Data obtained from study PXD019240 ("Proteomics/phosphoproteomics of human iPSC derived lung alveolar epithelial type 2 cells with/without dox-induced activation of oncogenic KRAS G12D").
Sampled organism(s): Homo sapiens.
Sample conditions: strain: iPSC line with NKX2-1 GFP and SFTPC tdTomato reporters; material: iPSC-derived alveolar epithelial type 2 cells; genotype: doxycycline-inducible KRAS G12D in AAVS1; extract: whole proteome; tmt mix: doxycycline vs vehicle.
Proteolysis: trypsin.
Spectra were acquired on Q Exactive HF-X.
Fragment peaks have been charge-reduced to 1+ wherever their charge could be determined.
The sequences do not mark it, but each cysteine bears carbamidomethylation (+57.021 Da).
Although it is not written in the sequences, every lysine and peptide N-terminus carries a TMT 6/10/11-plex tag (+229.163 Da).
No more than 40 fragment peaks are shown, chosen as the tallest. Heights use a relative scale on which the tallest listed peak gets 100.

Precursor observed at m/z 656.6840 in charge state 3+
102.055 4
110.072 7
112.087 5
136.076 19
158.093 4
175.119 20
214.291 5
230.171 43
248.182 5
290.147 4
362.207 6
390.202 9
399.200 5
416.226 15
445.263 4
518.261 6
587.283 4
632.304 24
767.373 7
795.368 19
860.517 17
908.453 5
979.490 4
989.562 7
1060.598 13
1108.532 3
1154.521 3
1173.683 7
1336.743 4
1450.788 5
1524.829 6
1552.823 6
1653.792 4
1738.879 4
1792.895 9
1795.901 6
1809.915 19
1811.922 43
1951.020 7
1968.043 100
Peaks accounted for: y1+ +R 175.119, y4+ +PSG 416.226, y6+ +SK 860.517, y7+ +E 989.562, y8+ +A 1060.598, y9+ +L 1173.683, y10+ +Y 1336.743, y11+ +N 1450.788, b1+ +C 390.202, b2+ +Q 518.261, b3+ +N 632.304, b4+ +Y 795.368, b5+ +L 908.453, b6+ +A 979.490, b7+ +E 1108.532, b9+ +SK 1552.823, y1-NH3+ 158.093, y4-NH3+ 399.200, a1+ 362.207, a4+ 767.373, a9+ 1524.829, p+ 1968.043, imm. E 102.055, imm. R-NH3 112.087, imm. Y 136.076, intact tag 230.171
Leading candidate: CQNYLAESKPSGR
Confidence: 99%
Elemental formula: C78[13C]8H140N22[15N]2O26S
Monoisotopic mass: 1967.0300 Da
Bonds covered: 9 of 12
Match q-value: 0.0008
Protein match: Uncharacterized protein KIAA1671 (KIAA1671, Q9BY89)
Species: Homo sapiens
Precursor neutral mass: 1967.030 Da
Residues whose order the peaks leave open: S8-K9, P10-G12